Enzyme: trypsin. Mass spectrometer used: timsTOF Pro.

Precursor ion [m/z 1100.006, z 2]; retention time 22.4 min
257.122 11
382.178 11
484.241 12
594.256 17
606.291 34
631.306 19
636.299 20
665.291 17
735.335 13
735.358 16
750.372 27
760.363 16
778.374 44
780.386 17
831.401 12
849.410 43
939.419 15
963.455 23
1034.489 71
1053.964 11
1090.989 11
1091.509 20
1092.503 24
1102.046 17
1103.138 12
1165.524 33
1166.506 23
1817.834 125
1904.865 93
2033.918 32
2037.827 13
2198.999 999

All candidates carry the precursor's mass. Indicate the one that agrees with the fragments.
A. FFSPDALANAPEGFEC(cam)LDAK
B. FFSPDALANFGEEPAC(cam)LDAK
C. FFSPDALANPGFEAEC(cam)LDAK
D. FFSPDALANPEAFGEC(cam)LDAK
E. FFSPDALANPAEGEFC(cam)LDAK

Select A (FFSPDALANAPEGFEC(cam)LDAK). Matched b and y ion counts: 13 for A, 9 for B, 10 for C, 11 for D and 10 for E.

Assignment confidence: 0.99
Marked peaks: 257.122 is int ANA | 382.178 is b3 | 594.256 is b5 | 606.291 is y5 | 665.291 is b6 | 735.335 is y6 | 760.363 is b7-H2O | 778.374 is b7 | 831.401 is b8-H2O | 849.410 is b8 | 939.419 is y8 | 963.455 is b9 | 1034.489 is b10 | 1090.989 is p-H2O 2+ | 1165.524 is y10 | 1817.834 is y17 | 1904.865 is y18 | 2033.918 is y19-H2O | 2198.999 is p